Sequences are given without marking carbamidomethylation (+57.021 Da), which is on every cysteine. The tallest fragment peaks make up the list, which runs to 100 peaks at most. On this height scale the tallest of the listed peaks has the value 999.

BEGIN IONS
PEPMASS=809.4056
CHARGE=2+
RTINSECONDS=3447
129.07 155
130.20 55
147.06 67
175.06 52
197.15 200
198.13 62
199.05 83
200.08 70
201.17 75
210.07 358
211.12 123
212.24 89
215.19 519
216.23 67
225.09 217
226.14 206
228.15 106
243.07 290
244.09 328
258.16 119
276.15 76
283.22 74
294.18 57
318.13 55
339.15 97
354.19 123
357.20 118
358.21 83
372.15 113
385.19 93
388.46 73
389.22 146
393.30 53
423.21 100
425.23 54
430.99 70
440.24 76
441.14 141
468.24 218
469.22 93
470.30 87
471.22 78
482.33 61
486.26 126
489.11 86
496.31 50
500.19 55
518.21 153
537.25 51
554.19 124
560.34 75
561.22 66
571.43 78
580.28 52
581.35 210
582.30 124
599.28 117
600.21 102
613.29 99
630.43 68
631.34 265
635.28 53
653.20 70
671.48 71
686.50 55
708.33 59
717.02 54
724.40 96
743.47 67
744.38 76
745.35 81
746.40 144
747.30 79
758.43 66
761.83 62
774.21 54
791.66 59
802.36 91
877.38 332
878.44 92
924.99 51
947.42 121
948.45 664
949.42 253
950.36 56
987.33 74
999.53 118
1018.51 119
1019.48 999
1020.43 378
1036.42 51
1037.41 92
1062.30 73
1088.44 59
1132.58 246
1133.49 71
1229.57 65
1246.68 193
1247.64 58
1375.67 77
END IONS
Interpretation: ELENLAAMDLELQ(+0.98)K
Posterior probability: 0.99
Formula: C69H116N16O26S; Theoretical neutral mass: 1616.7967 Da; Mass error: -0.1 ppm; Explained intensity: 55%; Bonds covered: 13 of 13; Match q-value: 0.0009; Protein's organism: Homo sapiens
Labelled peaks:
  129.07 y1-H2O
  147.06 y1
  215.19 a2
  225.09 b2-H2O
  243.07 b2
  258.16 y2-H2O
  276.15 y2
  354.19 b3-H2O
  372.15 b3
  389.22 y3
  468.24 b4-H2O
  486.26 b4
  500.19 y4-H2O
  518.21 y4
  571.43 a5
  581.35 b5-H2O
  599.28 b5
  613.29 y5-H2O
  631.34 y5
  653.20 b6-NH3
  724.40 b7-NH3
  745.35 y13++
  746.40 y6
  747.30 y6 iso1
  877.38 y7
  878.44 y7 iso1
  948.45 y8
  949.42 y8 iso1
  987.33 b9
  1019.48 y9
  1020.43 y9 iso1
  1132.58 y10
  1133.49 y10 iso1
  1246.68 y11
  1247.64 y11 iso1
  1375.67 y12

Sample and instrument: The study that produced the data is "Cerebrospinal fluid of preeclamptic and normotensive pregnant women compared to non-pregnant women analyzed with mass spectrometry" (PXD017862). The sample under study is from Homo sapiens. Recorded for this sample: material: cerebrospinal fluid. The protein sample was treated with trypsin for digestion. Precursors were fragmented using HCD; instrument: Orbitrap Fusion Lumos. Fragment m/z values are accurate only to about 0.5.